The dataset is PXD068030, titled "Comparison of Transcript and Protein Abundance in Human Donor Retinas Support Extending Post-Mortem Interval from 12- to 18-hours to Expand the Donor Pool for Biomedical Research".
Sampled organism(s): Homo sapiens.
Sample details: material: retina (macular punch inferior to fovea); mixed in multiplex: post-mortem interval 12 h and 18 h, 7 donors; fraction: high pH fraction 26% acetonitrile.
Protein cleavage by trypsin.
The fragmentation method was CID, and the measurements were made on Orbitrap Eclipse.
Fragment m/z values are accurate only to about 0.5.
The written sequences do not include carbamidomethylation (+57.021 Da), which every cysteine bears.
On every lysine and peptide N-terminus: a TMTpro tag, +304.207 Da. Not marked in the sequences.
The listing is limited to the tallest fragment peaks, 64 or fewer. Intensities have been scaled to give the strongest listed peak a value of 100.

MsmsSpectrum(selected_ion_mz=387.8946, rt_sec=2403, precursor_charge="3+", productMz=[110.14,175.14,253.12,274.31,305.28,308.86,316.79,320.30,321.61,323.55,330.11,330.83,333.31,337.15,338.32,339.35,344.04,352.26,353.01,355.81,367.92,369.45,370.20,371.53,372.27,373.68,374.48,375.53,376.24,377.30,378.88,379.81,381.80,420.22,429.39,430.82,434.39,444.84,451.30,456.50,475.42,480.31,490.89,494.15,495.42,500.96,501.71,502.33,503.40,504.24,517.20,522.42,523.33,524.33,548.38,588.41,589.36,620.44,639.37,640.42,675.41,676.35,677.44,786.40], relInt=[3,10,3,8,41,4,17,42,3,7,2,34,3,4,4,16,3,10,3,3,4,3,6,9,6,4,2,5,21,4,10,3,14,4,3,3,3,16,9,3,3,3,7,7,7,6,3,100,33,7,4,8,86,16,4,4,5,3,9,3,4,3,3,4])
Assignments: y1+ at 175.14 | y4+ at 502.33 | y5+ at 639.37 | y5++ at 320.30 | y6+ at 786.40 | b1+ at 376.24 | b2+ at 523.33 | b3++ at 330.83 | b5++ at 444.84 | a2+ at 495.42 | p-H2O+++ at 381.80 | immonium H at 110.14 | b1+ iso1 at 377.30 | y4+ iso1 at 503.40 | b2+ iso1 at 524.33 | y5+ iso1 at 640.42
Sequence: AFHDLVR
Est. probability: 0.95
Modified residues: only the fixed ones
Precursor error: -0.6 ppm
Explained intensity: 59%
From protein: Ras-related protein M-Ras (MRAS, O14807)
Residues: 167-173
Species: Homo sapiens
Stretches of unproven order: D4-L5